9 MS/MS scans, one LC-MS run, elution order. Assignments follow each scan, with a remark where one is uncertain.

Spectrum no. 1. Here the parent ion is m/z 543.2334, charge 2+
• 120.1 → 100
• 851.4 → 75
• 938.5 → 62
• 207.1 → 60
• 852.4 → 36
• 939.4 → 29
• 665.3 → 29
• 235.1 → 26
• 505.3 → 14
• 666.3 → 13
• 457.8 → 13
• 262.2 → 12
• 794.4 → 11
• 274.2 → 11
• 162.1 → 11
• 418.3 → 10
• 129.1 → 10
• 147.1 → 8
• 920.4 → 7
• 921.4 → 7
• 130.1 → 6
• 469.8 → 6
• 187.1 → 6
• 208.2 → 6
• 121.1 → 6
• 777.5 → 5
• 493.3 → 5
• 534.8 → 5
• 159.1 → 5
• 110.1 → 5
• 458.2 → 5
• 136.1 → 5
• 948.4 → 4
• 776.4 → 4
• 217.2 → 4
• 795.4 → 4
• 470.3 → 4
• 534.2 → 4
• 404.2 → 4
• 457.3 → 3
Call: FSGEC[Carbamidomethyl]SGVDK
Reliability: secure, 99%
Precursor error: +2.5 ppm
Matched intensity: 70%
Bond coverage: 8 of 9
Taxon: Nitrosopumilus maritimus
Neutral mass: 1084.452 Da
Peak identities: {"y1": 147.1, "y2": 262.2, "y4": 418.3, "y5": 505.3, "y6": 665.3, "y7": 794.4, "y8": 851.4, "y9": 938.5, "y9 2+": 469.8, "b2": 235.1, "b9": 939.4, "y1-H2O": 129.1, "y7-H2O": 776.4, "y7-NH3": 777.5, "y9-H2O": 920.4, "b2-H2O": 217.2, "b3-H2O": 274.2, "b4-NH3": 404.2, "a2": 207.1, "precursor-H2O 2+": 534.2, "y6 13C": 666.3, "y7 13C": 795.4, "y8 13C": 852.4}

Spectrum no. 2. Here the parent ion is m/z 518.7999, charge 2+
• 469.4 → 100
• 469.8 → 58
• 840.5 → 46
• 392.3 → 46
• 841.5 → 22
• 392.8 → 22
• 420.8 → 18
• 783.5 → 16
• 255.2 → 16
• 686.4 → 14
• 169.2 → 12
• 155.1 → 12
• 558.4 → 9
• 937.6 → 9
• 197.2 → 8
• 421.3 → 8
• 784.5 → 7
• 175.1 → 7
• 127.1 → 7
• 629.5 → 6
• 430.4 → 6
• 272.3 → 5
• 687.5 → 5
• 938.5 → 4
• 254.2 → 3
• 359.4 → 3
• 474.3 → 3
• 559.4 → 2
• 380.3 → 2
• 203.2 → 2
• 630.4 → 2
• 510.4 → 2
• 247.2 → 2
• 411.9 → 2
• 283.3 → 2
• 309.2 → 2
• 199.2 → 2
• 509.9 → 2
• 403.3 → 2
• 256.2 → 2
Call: VPGPGAQAAIR
Reliability: secure, 99%
Precursor error: +2.6 ppm
Matched intensity: 70%
Bond coverage: 9 of 10
Taxon: Nitrosopumilus maritimus
Neutral mass: 1035.585 Da
Peak identities: {"y1": 175.1, "y3": 359.4, "y4": 430.4, "y5": 558.4, "y6": 629.5, "y7": 686.4, "y8": 783.5, "y8 2+": 392.3, "y9": 840.5, "y9 2+": 420.8, "y10": 937.6, "y10 2+": 469.4, "b2": 197.2, "b3": 254.2, "a2": 169.2, "a5": 380.3, "y5 13C": 559.4, "y6 13C": 630.4, "y7 13C": 687.5, "y8 13C": 784.5, "y9 13C": 841.5, "y10 13C": 938.5}

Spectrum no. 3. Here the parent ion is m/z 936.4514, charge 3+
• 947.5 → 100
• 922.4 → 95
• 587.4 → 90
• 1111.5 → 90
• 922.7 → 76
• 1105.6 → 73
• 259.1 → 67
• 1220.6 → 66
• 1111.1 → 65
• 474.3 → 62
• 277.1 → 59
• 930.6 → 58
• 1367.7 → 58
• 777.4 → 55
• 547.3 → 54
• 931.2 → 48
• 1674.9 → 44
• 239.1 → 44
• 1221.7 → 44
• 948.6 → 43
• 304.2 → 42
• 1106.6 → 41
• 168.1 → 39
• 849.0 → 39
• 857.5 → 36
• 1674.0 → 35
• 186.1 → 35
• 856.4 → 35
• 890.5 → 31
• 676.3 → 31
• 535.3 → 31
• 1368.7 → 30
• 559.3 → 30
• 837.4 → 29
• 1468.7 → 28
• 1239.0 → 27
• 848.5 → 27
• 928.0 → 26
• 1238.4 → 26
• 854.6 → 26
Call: TEKDIPAKDVNGATFDGTGLTEQDER
Reliability: probable, 90%
Precursor error: +2.4 ppm
Matched intensity: 53%
Bond coverage: 12 of 25
Taxon: Nitrosopumilus maritimus
Neutral mass: 2806.332 Da
Peak identities: {"y2": 304.2, "y4": 547.3, "y5": 676.3, "y6": 777.4, "y7": 890.5, "y8": 947.5, "y10": 1105.6, "y11": 1220.6, "y12": 1367.7, "y13": 1468.7, "y21 2+": 1111.1, "b4": 474.3, "b5": 587.4, "b18 2+": 931.2, "precursor-H2O 3+": 930.6, "y8 13C": 948.6, "y10 13C": 1106.6, "y11 13C": 1221.7, "y12 13C": 1368.7}

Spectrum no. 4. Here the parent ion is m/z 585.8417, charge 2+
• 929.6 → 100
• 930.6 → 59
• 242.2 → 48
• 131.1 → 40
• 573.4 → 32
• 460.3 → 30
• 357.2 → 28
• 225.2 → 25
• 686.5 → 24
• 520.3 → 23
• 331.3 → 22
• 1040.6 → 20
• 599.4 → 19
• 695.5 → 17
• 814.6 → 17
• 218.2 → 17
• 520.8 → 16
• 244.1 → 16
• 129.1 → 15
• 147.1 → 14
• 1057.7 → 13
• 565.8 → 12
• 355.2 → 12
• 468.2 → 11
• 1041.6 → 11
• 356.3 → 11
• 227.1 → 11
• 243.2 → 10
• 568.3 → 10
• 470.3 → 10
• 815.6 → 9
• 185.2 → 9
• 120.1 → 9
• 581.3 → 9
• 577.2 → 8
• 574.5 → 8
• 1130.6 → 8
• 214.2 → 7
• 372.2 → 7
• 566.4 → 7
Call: LQDQIIEIAK
Reliability: secure, 99%
Precursor error: +2.8 ppm
Matched intensity: 71%
Bond coverage: 9 of 9
Taxon: Nitrosopumilus maritimus
Neutral mass: 1169.669 Da
Peak identities: {"y1": 147.1, "y2": 218.2, "y3": 331.3, "y4": 460.3, "y5": 573.4, "y6": 686.5, "y7": 814.6, "y8": 929.6, "y9": 1057.7, "b2": 242.2, "b3": 357.2, "y1-H2O": 129.1, "y9-NH3": 1040.6, "y9-H2O 2+": 520.3, "b2-NH3": 225.2, "b4-NH3": 468.2, "b5-NH3": 581.3, "a2": 214.2, "precursor-H2O 2+": 577.2, "y5 13C": 574.5, "y7 13C": 815.6, "y8 13C": 930.6, "y9-NH3 13C": 1041.6}

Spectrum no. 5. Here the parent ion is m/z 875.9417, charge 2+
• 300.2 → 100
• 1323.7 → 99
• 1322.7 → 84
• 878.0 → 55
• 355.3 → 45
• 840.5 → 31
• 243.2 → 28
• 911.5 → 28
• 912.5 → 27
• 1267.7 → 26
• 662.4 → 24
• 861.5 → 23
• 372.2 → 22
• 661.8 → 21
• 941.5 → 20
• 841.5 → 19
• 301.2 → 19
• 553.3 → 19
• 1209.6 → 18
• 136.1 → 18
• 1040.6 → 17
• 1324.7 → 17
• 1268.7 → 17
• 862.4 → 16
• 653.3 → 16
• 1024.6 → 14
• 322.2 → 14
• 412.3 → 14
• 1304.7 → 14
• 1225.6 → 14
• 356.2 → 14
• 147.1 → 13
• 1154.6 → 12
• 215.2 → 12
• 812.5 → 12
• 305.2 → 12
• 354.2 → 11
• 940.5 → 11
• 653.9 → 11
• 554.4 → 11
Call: ENQINLVEDAAHAAGAK
Reliability: probable, 90%
Precursor error: +2.4 ppm
Matched intensity: 12%
Bond coverage: 2 of 16
Taxon: Nitrosopumilus maritimus
Neutral mass: 1749.869 Da
Peak identities: {"y1": 147.1, "b3": 372.2, "b3-H2O": 354.2, "b3-NH3": 355.3, "y10 or b8": 940.5, "b3-NH3 13C": 356.2}

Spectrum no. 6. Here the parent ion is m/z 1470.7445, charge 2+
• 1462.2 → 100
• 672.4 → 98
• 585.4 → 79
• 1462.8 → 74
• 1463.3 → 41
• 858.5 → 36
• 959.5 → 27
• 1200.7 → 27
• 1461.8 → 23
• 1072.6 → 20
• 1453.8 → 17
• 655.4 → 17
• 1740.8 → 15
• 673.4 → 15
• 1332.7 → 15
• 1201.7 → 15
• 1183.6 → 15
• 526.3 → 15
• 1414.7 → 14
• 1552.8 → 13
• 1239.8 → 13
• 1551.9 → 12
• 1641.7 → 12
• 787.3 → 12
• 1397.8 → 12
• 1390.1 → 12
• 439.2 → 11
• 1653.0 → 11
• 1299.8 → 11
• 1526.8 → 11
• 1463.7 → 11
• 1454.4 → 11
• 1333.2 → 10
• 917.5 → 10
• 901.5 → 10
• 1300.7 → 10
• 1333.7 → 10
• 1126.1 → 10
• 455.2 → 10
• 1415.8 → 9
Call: YLGELNNIQENTHDVQLTSVSPNNIK
Reliability: secure, 99%
Precursor error: +4.1 ppm
Matched intensity: 57%
Bond coverage: 12 of 25
Taxon: Nitrosopumilus maritimus
Neutral mass: 2939.474 Da
Peak identities: {"y5": 585.4, "y6": 672.4, "y8": 858.5, "y9": 959.5, "y10": 1072.6, "y11": 1200.7, "y12": 1299.8, "y13": 1414.7, "y14": 1551.9, "y15": 1653.0, "y22 2+": 1239.8, "b8": 917.5, "b13": 1526.8, "b14": 1641.7, "b15": 1740.8, "y6-NH3": 655.4, "b7-NH3": 787.3, "b25 2+ or y13-NH3": 1397.8, "precursor-H2O 2+": 1461.8, "y11 13C": 1201.7, "y12 13C": 1300.7, "y13 13C": 1415.8, "y14 13C": 1552.8}

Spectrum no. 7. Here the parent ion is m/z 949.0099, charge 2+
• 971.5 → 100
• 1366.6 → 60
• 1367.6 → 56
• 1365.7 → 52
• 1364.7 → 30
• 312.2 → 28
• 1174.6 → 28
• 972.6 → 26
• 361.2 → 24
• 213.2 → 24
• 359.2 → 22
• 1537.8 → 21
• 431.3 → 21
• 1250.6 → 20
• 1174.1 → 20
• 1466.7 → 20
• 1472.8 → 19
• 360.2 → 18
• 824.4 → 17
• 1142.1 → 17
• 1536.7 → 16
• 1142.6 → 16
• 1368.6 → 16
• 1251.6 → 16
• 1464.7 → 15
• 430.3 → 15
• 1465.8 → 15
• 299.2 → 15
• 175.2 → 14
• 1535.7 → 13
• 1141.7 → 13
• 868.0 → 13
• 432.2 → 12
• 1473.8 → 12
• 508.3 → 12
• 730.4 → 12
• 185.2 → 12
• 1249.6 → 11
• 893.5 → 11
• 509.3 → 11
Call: VLVLSEDGIPNENLAWK
Reliability: probable, 90%
Precursor error: +3.1 ppm
Matched intensity: 27%
Bond coverage: 5 of 16
Taxon: Nitrosopumilus maritimus
Neutral mass: 1896.005 Da
Peak identities: {"y8": 971.5, "y10": 1141.7, "y13": 1472.8, "b2": 213.2, "b3": 312.2, "b12-NH3": 1249.6, "a2": 185.2, "y8 13C": 972.6, "y13 13C": 1473.8}

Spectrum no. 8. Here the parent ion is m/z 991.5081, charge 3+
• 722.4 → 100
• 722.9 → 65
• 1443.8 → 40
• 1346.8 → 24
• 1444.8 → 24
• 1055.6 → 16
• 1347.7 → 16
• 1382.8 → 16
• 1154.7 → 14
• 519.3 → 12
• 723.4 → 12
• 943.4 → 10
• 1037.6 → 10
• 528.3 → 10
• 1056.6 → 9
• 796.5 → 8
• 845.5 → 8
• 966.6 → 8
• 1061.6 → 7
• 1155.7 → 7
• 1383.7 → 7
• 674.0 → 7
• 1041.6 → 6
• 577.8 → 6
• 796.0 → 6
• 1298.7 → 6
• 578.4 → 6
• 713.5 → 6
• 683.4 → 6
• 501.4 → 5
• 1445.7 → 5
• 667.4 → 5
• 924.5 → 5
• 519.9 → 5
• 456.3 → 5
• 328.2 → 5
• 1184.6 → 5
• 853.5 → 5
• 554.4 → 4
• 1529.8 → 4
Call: IPIEDVESTAVLDFPPTSSEGTADVAALK
Reliability: probable, 90%
Precursor error: +3.7 ppm
Matched intensity: 69%
Bond coverage: 10 of 28
Taxon: Nitrosopumilus maritimus
Neutral mass: 2971.502 Da
Peak identities: {"y5": 501.4, "y9": 845.5, "y11": 1061.6, "y14": 1346.8, "y14 2+": 674.0, "y15": 1443.8, "y15 2+": 722.4, "y16 2+": 796.0, "b6": 667.4, "b7": 796.5, "b10": 1055.6, "b10 2+": 528.3, "b11": 1154.7, "b11 2+": 577.8, "b13": 1382.8, "b14": 1529.8, "y15-H2O 2+": 713.5, "b9-H2O": 966.6, "b10-H2O": 1037.6, "b10 13C": 1056.6, "b11 13C": 1155.7, "y14 13C": 1347.7, "b13 13C": 1383.7, "y15 13C": 1444.8}

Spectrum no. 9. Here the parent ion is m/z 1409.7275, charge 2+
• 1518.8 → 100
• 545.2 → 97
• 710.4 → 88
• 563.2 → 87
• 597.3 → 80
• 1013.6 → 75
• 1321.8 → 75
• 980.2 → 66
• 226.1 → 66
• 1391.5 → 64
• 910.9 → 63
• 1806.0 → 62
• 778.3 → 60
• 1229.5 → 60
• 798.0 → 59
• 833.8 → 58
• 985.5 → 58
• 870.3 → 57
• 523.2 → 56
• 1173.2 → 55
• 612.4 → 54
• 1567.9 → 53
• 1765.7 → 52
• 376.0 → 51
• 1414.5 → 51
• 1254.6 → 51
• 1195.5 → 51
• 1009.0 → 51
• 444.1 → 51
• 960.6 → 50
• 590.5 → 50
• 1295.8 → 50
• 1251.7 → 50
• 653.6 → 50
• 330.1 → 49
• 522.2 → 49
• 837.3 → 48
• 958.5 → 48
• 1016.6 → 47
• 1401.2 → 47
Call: GEDVLLTGEVWTDITQTAANIELTTK
Reliability: uncertain, 60%
Lower-ranked matches: another sequence or form (uncertain, 40%)
Neutral mass: 2817.440 Da
Peak identities: {"y9": 960.6, "y14": 1518.8, "y16": 1806.0, "b10": 1013.6, "b7-H2O": 710.4, "precursor-H2O 2+": 1401.2}

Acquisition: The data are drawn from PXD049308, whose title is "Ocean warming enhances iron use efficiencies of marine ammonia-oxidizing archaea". Species: Nitrosopumilus maritimus SCM1. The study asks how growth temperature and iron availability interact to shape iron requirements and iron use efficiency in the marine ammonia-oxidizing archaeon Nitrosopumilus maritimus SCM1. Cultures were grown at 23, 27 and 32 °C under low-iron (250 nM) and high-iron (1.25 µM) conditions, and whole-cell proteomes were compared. Mid-exponential cells; proteins extracted by modified bead-beating method, trypsin digested; LC-MS/MS on Dionex nanoLC coupled to Thermo Orbitrap Fusion. The sample: strain: SCM1; material: whole cells; medium: trace metal clean medium with 1 mM ammonia. Proteins were subjected to digestion with trypsin. MS/MS acquired on Orbitrap Fusion. MS2 resolution: low (0.5 m/z tolerance).